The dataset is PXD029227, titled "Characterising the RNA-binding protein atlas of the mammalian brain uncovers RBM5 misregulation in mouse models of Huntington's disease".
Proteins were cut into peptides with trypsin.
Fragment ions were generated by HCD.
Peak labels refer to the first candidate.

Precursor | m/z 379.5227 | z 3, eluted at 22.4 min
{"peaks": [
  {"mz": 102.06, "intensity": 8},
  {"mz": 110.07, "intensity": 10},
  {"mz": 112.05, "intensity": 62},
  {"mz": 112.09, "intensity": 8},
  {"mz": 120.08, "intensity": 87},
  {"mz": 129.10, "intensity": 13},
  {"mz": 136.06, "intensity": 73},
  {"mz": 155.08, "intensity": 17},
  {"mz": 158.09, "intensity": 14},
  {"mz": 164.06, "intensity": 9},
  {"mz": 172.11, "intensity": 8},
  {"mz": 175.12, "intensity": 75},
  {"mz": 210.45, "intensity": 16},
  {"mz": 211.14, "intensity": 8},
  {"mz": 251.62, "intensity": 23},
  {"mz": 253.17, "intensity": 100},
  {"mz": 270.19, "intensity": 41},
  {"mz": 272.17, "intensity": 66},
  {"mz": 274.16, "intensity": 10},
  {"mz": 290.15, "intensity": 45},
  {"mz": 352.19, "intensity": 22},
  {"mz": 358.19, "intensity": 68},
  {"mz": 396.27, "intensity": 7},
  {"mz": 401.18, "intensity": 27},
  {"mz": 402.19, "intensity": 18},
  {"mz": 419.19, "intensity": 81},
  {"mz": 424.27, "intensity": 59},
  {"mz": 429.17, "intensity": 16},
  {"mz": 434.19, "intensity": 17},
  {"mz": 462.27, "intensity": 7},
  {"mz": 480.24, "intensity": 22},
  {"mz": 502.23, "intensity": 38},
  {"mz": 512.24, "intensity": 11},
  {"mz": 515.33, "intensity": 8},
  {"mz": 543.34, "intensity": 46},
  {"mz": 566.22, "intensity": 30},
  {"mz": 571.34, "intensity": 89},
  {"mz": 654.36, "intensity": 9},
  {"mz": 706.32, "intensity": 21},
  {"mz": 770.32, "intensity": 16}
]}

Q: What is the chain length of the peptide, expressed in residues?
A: Peptide length = 9 residues.

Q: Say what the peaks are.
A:
- y1, 175.12
- y2, 290.15
- y3, 419.19
- y4, 566.22
- y6, 770.32
- y7 2+, 434.19
- y8 2+, 512.24
- b2, 270.19
- b4, 424.27
- b5, 571.34
- y1-NH3, 158.09
- y3-H2O, 401.18
- y4-CH4SO, 502.23
- y6-CH4SO, 706.32
- y7-CH4SO 2+, 402.19
- y8-CH4SO 2+, 480.24
- b2-NH3, 253.17
- a4, 396.27
- a5, 543.34
- precursor-CH4SO 3+, 358.19
- int(PG), 155.08
- imm(E), 102.06
- imm(R-NH3), 112.09
- imm(F), 120.08

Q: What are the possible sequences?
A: LRPGFM(ox)EDR
Match confidence: 99%